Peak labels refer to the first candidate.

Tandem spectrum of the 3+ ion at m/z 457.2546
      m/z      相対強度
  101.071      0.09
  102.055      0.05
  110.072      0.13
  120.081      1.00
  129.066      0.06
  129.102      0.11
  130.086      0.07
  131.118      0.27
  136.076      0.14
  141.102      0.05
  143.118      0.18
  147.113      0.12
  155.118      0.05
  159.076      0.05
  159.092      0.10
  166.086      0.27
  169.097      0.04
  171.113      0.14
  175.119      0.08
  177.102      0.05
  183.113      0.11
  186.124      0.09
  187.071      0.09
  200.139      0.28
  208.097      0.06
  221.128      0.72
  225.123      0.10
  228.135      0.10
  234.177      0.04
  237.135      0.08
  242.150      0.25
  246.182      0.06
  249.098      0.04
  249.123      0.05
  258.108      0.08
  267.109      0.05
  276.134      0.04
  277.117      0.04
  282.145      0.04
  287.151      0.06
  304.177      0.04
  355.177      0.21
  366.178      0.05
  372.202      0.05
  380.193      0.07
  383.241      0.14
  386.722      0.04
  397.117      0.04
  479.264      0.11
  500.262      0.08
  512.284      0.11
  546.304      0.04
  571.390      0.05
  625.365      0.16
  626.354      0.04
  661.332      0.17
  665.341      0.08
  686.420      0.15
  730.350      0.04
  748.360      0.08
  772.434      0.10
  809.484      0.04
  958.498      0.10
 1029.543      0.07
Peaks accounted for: 147.113: y_1 +K; 246.182: y_2 +V; 383.241: y_3 +H; 512.284: y_4 +E; 625.365: y_5 +L; 772.434: y_6 +F; 386.722: y_6^2; 958.498: y_8 +GE; 1029.543: y_9 +A; 242.150: b_2 +LQ; 129.102: y_1-18; 130.086: y_1-17; 225.123: b_2-17; 228.135: int(VAG); 258.108: int(AGE); 366.178: int(EHV); 380.193: int(LEH); 479.264: int(LEHV); 101.071: Imm-Q; 102.055: Imm-E; 110.072: Imm-H; 120.081: Imm-F
Candidate peptides: {"LQVAGEFLEHVK": "99%"}
Molecular formula: C63H100N16O18
Precursor mass error: +1.3 ppm
Cleavages seen: 9 of 11
Protein's organism: Salmo salar
Measured neutral mass: 1368.742 Da

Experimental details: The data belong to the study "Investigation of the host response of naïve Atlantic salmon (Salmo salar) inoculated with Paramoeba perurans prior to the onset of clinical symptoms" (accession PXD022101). The sample was obtained from Salmo salar. Digested with trypsin. The peptide ions were fragmented by HCD; the mass spectrometer was Q Exactive.